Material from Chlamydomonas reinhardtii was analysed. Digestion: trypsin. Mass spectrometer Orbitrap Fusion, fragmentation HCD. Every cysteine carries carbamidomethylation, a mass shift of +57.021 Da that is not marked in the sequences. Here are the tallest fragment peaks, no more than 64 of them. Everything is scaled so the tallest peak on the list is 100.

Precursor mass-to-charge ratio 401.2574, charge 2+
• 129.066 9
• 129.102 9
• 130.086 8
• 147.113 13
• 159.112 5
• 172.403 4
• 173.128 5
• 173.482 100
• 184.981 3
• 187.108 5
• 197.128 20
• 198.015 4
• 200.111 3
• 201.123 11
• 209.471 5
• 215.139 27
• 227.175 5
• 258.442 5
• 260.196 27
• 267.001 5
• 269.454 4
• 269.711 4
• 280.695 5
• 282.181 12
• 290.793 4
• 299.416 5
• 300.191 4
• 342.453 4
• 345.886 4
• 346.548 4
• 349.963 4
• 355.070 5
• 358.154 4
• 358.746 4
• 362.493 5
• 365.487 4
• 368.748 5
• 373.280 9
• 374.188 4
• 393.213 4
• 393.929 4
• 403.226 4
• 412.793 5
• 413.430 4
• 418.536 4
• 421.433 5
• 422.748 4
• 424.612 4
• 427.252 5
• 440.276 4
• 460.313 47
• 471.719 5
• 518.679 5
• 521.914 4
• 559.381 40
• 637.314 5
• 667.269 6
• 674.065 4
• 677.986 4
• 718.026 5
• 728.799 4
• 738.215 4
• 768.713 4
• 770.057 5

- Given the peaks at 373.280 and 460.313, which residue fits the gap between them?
  The interval measures 87.033 and matches serine (S), residue mass 87.032.

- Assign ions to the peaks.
  y1-H2O = 129.102 | y1-NH3 = 130.086 | y1 = 147.113 | a2 = 215.139 | y2 = 260.196 | int. IVS-H2O = 282.181 | int. IVS = 300.191 | y3 = 373.280 | y4 = 460.313 | y5 = 559.381

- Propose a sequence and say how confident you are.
  - EIVSLLK	firm

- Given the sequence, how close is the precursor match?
  -0.6 ppm, based on a calculated m/z of 401.2577.